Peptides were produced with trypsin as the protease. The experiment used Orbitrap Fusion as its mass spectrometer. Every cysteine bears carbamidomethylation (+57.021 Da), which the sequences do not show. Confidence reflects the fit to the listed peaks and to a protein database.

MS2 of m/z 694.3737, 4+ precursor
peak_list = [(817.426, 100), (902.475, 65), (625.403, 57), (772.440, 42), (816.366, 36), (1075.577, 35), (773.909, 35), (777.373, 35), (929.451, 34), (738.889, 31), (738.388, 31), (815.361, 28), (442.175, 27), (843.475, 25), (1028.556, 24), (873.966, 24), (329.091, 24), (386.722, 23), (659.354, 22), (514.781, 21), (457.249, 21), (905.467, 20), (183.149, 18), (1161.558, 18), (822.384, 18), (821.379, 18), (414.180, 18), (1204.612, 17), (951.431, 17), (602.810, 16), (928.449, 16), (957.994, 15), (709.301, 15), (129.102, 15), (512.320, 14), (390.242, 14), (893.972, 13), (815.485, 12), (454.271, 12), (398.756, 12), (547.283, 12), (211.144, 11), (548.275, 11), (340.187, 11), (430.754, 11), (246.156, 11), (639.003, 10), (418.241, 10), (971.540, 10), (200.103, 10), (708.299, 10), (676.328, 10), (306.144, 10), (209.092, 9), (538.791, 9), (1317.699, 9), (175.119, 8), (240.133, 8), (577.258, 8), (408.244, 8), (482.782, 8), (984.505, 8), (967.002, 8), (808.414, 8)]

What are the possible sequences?
- LRELLM[Oxidation]AQGLSASALEGLKTEEGSVR [99%]

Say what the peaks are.
817.43 = y16^2 | 902.48 = y18^2 | 625.40 = b5 | 772.44 = b6 | 1075.58 = y10 | 773.91 = y15^2 | 777.37 = y7 | 738.89 = y14^2+i | 738.39 = y14^2 | 843.48 = b7 | 1028.56 = b9 | 873.97 = y17^2 | 386.72 = b6^2 | 659.35 = y12^2 | 514.78 = b9^2 | 905.47 = y8 | 1204.61 = y11 | 602.81 = y11^2 | 957.99 = y19-17^2 | 512.32 = b4 | 815.49 = a7 | 547.28 = y5 | 340.19 = y9^3 | 418.24 = y4 | 971.54 = b8 | 200.10 = int(AQ) | 676.33 = y6 | 1317.70 = y12 | 175.12 = y1 | 808.41 = y16-18^2

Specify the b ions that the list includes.
b4, b5, b6, b7, b8 and b9.

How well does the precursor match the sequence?
Calc. m/z 694.3734, error +0.5 ppm.

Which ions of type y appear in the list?
y1, y4, y5, y6, y7, y8, y9, y10, y11, y12, y14, y15, y16, y17 and y18.